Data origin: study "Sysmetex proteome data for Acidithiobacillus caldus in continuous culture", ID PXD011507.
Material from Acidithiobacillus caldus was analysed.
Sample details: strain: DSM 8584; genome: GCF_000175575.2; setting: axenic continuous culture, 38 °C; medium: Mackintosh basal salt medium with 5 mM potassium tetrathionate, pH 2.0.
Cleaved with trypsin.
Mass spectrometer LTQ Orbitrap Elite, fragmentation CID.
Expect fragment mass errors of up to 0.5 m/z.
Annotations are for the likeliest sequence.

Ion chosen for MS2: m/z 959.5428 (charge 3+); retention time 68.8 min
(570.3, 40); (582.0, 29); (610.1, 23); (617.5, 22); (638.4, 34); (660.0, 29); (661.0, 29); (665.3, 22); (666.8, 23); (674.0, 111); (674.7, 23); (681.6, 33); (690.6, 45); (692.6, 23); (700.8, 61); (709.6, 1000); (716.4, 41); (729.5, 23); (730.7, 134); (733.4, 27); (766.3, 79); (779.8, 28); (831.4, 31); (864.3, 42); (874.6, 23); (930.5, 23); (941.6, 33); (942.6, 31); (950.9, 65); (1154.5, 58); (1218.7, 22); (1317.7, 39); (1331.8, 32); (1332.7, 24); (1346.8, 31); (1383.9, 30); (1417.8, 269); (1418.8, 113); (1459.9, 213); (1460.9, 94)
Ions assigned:
* 570.3 = y6
* 1417.8 = y14
* 709.6 = y14^2
* 582.0 = b11^2
* 638.4 = b12^2
* 1346.8 = b13
* 674.0 = b13^2
* 1459.9 = b14
* 730.7 = b14^2
* 1418.8 = y14 M+1
* 1460.9 = b14 M+1
Best match: KYPNIYAAGIAIAIPPVEQTPVPTGAPK (confidence 90%)
Modified residues: none; Mass error: +7.6 ppm; Matched intensity: 68%; Order not shown by the fragments: K1-A11, P15-V22, P23-K28